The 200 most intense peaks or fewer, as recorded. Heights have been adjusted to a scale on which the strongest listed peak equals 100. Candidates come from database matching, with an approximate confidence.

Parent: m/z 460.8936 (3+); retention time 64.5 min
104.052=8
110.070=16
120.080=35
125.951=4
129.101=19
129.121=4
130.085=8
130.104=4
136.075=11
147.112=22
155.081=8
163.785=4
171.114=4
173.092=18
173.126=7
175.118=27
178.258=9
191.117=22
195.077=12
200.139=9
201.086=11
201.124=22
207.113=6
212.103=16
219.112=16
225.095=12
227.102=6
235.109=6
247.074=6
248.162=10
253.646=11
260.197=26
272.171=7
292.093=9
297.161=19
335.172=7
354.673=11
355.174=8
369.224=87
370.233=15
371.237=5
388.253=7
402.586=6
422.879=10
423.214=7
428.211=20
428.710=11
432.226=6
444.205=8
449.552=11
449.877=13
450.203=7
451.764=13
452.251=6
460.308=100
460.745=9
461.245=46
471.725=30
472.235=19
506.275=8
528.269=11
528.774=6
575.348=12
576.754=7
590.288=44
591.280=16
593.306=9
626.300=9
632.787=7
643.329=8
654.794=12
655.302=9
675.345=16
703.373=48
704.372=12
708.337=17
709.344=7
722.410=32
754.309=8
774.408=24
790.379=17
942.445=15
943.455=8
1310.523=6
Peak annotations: y1 +R at 175.118; y2 +P at 272.171; y3 +P at 369.224; y4 +H at 506.275; y4(2+) at 253.646; y5 +S at 593.306; y5(2+) at 297.161; y6 +D at 708.337; y6(2+) at 354.673; y7(2+) +F at 428.211; y8 +S at 942.445; y8(2+) at 471.725; y9(2+) +L at 528.269; y11(3+) +PN at 422.879; b2 +NP at 212.103; b2-17 at 195.077; immonium H at 110.070; immonium F at 120.080; y6(2+) 13C at 355.174; y11(3+) 13C at 423.214; y7(2+) 13C at 428.710; y9(2+) 13C at 528.774; y6 13C at 709.344; y8 13C at 943.455
Candidate peptides:
- NPNLSFDSHPPR (prob. 99%)
Elemental formula: C60H89N19O19; Theoretical neutral mass: 1379.6582 Da; Error: +0.5 ppm; Share of listed intensity explained: 32%; Stretches of unproven order: none

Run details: Proteins were digested with trypsin. Fragmentation mode: HCD.